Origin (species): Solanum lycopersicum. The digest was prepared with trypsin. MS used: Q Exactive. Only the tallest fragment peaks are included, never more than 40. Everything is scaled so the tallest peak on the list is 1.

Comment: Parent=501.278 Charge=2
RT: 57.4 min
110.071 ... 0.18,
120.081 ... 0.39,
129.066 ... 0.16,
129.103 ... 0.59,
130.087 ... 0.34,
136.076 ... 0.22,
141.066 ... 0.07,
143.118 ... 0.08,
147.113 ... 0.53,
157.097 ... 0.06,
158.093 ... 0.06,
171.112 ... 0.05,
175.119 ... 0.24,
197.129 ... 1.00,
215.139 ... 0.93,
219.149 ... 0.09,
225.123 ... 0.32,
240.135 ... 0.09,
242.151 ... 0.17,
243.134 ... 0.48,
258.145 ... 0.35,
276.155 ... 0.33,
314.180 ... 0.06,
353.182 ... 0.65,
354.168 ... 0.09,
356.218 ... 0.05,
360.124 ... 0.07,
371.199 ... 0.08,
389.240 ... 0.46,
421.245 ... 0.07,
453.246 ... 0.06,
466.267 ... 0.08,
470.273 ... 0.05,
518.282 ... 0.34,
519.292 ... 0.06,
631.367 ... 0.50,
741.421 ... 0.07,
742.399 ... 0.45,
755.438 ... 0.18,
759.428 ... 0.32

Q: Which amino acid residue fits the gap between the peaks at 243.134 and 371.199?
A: gap=128.065; residue=glutamine (Q); residue mass=128.059

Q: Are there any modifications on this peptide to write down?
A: No modification to report.

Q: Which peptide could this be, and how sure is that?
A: ELQLELEK
Posterior probability: 98%
Other contenders: n/a

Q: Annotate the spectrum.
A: y1-H2O = 129.103 | y1-NH3 = 130.087 | y1 = 147.113 | a2 = 215.139 | b2-H2O = 225.123 | int(LQ) = 242.151 | b2 = 243.134 | y2-H2O = 258.145 | y2 = 276.155 | b3-H2O = 353.182 | b3-NH3 = 354.168 | int(LEL) = 356.218 | b3 = 371.199 | y3 = 389.240 | b4-H2O = 466.267 | y4 = 518.282 | y5 = 631.367 | y6-H2O = 741.421 | y6-NH3 = 742.399 | y6 = 759.428

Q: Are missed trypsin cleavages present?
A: None present.

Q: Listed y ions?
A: y1, y2, y3, y4, y5 and y6.

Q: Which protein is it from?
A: alpha-glucan, water dikinase (GWD, A0A3Q7GCY1), residues 330 to 337; number of other genes with the same peptide: 1.